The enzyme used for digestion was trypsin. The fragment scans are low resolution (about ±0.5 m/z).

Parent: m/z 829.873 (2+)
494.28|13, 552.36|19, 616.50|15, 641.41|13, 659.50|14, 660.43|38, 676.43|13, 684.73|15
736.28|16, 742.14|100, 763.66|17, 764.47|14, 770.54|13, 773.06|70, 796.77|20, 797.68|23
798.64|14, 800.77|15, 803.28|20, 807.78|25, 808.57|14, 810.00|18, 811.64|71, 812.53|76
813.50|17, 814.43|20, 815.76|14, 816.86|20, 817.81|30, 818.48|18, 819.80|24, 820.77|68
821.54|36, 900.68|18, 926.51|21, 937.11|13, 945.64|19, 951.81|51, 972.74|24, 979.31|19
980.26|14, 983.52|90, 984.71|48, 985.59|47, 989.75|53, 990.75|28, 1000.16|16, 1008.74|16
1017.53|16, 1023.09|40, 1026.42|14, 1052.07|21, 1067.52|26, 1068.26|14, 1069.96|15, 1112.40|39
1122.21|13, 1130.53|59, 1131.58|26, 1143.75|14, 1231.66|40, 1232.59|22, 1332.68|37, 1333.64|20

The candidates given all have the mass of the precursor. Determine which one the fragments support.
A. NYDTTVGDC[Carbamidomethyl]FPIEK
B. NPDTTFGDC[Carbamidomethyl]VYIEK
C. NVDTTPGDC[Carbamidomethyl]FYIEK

Option B.

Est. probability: 0.99
Explained peaks: 552.36 (y4) | 811.64 (y6) | 926.51 (y7) | 983.52 (y8) | 1130.53 (y9) | 1231.66 (y10) | 616.50 (y10(2+)) | 1332.68 (y11) | 773.06 (y13(2+)) | 676.43 (b6) | 820.77 (parent-18(2+)) | 984.71 (y8+i) | 1131.58 (y9+i) | 1232.59 (y10+i) | 1333.64 (y11+i)